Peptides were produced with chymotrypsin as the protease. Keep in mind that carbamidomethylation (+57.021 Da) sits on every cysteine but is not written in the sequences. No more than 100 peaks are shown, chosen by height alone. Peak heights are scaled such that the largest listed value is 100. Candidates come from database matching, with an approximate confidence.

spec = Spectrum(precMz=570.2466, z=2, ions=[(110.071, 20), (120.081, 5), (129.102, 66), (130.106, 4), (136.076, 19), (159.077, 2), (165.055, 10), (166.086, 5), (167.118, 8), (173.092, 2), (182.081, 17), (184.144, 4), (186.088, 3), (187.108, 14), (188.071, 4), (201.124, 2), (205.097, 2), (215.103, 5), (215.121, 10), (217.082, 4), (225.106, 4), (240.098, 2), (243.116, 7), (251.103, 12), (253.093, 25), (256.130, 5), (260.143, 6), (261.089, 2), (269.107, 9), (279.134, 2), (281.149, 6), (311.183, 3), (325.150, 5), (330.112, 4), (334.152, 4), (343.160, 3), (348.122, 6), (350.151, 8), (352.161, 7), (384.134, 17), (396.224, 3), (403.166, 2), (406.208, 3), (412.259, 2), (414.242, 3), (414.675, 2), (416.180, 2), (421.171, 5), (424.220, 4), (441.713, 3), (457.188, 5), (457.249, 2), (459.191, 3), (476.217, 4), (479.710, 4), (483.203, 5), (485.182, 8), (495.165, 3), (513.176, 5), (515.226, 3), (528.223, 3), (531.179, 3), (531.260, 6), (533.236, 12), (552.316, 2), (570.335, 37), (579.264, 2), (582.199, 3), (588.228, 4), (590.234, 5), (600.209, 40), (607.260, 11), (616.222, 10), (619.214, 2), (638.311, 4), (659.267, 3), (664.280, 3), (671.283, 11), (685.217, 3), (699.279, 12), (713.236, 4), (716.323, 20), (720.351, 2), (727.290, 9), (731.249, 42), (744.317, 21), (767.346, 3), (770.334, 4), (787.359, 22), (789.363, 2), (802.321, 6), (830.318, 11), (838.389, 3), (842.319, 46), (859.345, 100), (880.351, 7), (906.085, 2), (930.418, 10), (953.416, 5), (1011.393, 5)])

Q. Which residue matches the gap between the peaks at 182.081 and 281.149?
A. Observed difference: 99.068. Matching residue: valine (V). Residue mass: 99.068.

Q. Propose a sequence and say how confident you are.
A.
1. KMSEMHDVY [confident]

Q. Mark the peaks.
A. immonium H (110.071); immonium Y (136.076); y1 (182.081); b2-17 (243.116); b2 (260.143); y2 (281.149); internal-MSE-18 (330.112); internal-MSE (348.122); internal-HDV (352.161); internal-MHD (384.134); b7-18^2+ (421.171); b4-17 (459.191); b4 (476.217); b8^2+ (479.710); internal-MHDV (483.203); internal-SEMH (485.182); internal-EMHD (513.176); y4-18 (515.226); y4 (533.236); a5 (579.264); b5-17 (590.234); b5 (607.260); y5 (664.280); a6 (716.323); b6-17 (727.290); b6 (744.317); b7-17 (842.319); b7 (859.345); y7 (880.351); y8 (1011.393)

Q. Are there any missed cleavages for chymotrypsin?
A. Missed cleavages: none.

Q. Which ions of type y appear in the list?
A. y1, y2, y4, y5, y7 and y8.